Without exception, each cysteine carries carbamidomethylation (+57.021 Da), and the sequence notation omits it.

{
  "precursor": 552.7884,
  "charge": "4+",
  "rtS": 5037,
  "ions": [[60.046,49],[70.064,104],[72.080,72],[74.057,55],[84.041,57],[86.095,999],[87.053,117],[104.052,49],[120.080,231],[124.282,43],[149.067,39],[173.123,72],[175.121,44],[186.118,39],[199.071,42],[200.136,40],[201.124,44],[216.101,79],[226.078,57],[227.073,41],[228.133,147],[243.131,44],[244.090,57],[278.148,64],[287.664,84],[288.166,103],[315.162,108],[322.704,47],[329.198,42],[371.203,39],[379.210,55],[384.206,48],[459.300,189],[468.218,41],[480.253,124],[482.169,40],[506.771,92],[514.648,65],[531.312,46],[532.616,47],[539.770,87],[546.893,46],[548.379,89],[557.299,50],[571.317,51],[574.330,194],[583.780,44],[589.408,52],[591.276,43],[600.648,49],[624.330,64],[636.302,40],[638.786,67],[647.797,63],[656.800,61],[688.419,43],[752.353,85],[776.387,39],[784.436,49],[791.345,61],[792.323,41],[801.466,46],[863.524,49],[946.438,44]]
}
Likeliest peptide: ENFDFRPGM(+15.99)IAINLDLK(+43.01)R - very weak, 35% / something else - moderate, 65%
Neutral mass: 2207.124 Da
Fragment ions:
imm P: 70.064
imm L/I: 86.095
imm M: 104.052
imm F: 120.080
y1: 175.121
a2: 216.101
b2-H2O: 226.078
int. IN: 228.133
b2: 244.090
y4++: 287.664
y8+++: 329.198
y3: 459.300
y4-NH3: 557.299
y4: 574.330
b11-H2O++: 638.786
b11++: 647.797
b13-H2O++: 752.353
y6-NH3: 784.436
b6-H2O: 791.345
b6-NH3: 792.323
y6: 801.466

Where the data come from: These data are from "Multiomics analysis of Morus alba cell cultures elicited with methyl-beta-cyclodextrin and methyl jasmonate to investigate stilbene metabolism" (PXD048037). Taxonomy: Morus alba. Sample conditions: material: suspension culture cells; extract: total protein, phenol extraction, tryptic digest. Cleaved with trypsin. Data were collected with CID fragmentation on 6550 iFunnel Q-TOF LC/MS.